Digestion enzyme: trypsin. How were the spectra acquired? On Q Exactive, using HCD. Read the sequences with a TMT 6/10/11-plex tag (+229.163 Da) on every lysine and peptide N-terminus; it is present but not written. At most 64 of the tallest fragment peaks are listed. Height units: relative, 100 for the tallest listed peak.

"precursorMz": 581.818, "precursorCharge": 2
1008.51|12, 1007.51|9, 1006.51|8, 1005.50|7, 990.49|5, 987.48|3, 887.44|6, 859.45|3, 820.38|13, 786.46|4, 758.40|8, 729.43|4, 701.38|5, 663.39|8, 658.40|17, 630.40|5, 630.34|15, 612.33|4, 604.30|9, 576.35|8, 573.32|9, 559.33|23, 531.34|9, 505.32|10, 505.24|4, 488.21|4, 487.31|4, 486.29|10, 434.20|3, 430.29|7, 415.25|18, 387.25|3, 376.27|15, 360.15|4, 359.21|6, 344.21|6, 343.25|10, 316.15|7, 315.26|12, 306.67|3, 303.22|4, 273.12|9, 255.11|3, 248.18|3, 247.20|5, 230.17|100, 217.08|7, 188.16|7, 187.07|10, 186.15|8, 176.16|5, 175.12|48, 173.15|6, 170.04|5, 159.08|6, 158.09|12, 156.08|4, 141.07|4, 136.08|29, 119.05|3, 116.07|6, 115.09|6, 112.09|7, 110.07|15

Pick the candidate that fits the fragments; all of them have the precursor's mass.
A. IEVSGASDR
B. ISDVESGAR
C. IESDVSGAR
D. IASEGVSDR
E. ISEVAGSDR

E

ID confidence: 99%
Ion assignments: {"112.09": "imm R-NH3", "158.09": "y1-NH3", "175.12": "y1", "230.17": "whole tag", "273.12": "y2-NH3", "315.26": "a1", "316.15": "int(SEV)", "343.25": "b1", "360.15": "y3-NH3", "430.29": "b2", "434.20": "y4", "488.21": "y5-NH3", "505.24": "y5", "531.34": "a3", "559.33": "b3", "604.30": "y6", "630.40": "a4", "658.40": "b4", "729.43": "b5", "786.46": "b6", "820.38": "y8"}